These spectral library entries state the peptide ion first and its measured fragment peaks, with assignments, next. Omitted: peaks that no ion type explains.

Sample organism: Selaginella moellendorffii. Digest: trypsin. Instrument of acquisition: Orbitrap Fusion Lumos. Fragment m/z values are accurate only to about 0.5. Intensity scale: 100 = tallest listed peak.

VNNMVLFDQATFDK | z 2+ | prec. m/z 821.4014
BEGIN PEAKS
#1 328.4	5 "b3"
#2 409.3	7 "y3"
#3 442.3	5 "b4-17"
#4 459.3	14 "b4"
#5 460.4	5 "b4 iso1"
#6 510.4	12 "y4"
#7 511.4	4 "y4 iso1"
#8 541.4	14 "b5-17"
#9 558.5	19 "b5"
#10 559.4	5 "b5 iso1"
#11 581.5	8 "y5"
#12 654.5	14 "b6-17"
#13 655.5	7 "b6-17 iso1"
#14 671.6	15 "b6"
#15 672.6	5 "b6 iso1"
#16 692.5	5 "y6-17"
#17 709.6	10 "y6"
#18 715.2	6 "y12^2+"
#19 801.6	21 "b7-17"
#20 802.6	8 "b7-17 iso1"
#21 806.6	5 "y7-18"
#22 812.8	12 "precursor-18^2+"
#23 933.7	7 "b8"
#24 934.7	5 "b8 iso1"
#25 971.7	64 "y8"
#26 972.7	46 "y8 iso1"
#27 1061.7	4 "b9"
#28 1062.9	4 "b9 iso1"
#29 1066.7	4 "y9-18"
#30 1084.8	100 "y9"
#31 1085.8	84 "y9 iso1"
#32 1115.8	4 "b10-17"
#33 1132.8	10 "b10"
#34 1133.7	6 "b10 iso1"
#35 1183.9	47 "y10"
#36 1184.9	37 "y10 iso1"
#37 1233.9	4 "b11"
#38 1315.0	6 "y11"
#39 1429.0	8 "y12"
#40 1430.0	7 "y12 iso1"
#41 1496.0	4 "b13"
#42 1497.0	4 "b13 iso1"
END PEAKS
Chance of being right: 99%

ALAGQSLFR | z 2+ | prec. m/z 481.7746
BEGIN PEAKS
#1 185.2	12 "b2"
#2 256.2	5 "b3"
#3 322.4	7 "y2"
#4 389.9	17 "y7^2+"
#5 424.5	20 "b5-17"
#6 435.4	5 "y3"
#7 473.3	43 "precursor-18^2+"
#8 522.5	17 "y4"
#9 523.5	6 "y4 iso1"
#10 641.6	6 "b7"
#11 650.5	9 "y5"
#12 707.6	32 "y6"
#13 708.5	11 "y6 iso1"
#14 778.6	100 "y7"
#15 779.7	52 "y7 iso1"
#16 788.6	5 "b8"
END PEAKS
Chance of being right: 99%

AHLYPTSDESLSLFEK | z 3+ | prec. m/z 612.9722
BEGIN PEAKS
#1 423.3	22 "y3"
#2 485.4	14 "b4"
#3 508.0	35 "b9^2+"
#4 534.7	11 "y9^2+"
#5 536.5	20 "y4"
#6 542.5	21 "b10-18^2+"
#7 551.5	45 "b10^2+"
#8 578.1	12 "y10^2+"
#9 599.1	100 "b11-18^2+"
#10 623.5	77 "y5"
#11 624.4	20 "y5 iso1"
#12 642.4	7 "b12-18^2+"
#13 651.4	28 "b12^2+"
#14 683.5	13 "b6"
#15 708.2	20 "b13^2+"
#16 736.6	31 "y6"
#17 737.7	11 "y6 iso1"
#18 770.4	15 "b7"
#19 781.7	23 "b14^2+"
#20 823.6	41 "y7"
#21 824.6	20 "y7 iso1"
#22 846.3	46 "b15^2+"
#23 885.6	7 "b8"
END PEAKS
Chance of being right: 99%

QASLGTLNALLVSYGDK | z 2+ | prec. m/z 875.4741
BEGIN PEAKS
#1 569.4	27 "y5"
#2 668.5	17 "y6"
#3 781.7	23 "y7"
#4 782.5	12 "y7 iso1"
#5 811.8	10 "y16^2+"
#6 866.8	100 "precursor-18^2+"
#7 894.7	12 "y8"
#8 965.7	14 "y9"
#9 969.7	13 "b10"
#10 1065.8	16 "b11-17"
#11 1066.9	11 "b11-17 iso1"
#12 1079.8	30 "y10"
#13 1080.9	13 "y10 iso1"
#14 1163.8	9 "b12-18"
#15 1164.8	14 "b12-17"
#16 1165.9	9 "b12-17 iso1"
#17 1182.0	11 "b12"
#18 1351.0	11 "y13"
END PEAKS
Chance of being right: 99%